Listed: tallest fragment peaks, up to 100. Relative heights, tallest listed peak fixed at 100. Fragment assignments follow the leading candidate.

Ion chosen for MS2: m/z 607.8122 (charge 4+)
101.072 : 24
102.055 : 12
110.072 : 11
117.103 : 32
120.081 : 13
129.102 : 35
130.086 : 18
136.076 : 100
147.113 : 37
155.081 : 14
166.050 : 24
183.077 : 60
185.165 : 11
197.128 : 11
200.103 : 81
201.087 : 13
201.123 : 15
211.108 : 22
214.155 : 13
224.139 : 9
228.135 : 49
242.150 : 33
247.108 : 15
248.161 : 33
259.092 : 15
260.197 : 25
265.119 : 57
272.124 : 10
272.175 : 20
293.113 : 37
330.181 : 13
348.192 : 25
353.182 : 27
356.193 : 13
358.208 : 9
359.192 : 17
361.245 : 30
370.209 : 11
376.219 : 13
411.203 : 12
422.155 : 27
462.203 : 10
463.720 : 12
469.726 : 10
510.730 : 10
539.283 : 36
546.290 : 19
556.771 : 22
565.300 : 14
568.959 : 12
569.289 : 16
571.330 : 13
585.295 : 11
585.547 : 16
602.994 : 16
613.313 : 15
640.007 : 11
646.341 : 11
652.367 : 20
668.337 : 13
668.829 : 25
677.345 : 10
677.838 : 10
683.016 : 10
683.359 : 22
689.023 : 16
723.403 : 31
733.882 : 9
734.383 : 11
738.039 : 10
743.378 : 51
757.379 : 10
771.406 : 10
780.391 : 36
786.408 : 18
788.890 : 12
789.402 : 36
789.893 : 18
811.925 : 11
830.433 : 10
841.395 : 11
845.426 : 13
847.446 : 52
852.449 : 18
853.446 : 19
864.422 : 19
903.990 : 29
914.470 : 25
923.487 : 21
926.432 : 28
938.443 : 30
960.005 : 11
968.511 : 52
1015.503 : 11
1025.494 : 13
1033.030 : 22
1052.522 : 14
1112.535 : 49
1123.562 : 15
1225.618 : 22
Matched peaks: no ion series assigned
Proposed sequence: none found

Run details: Sampled organism(s): Homo sapiens. Cleavage enzyme: trypsin. Fragmentation used: HCD.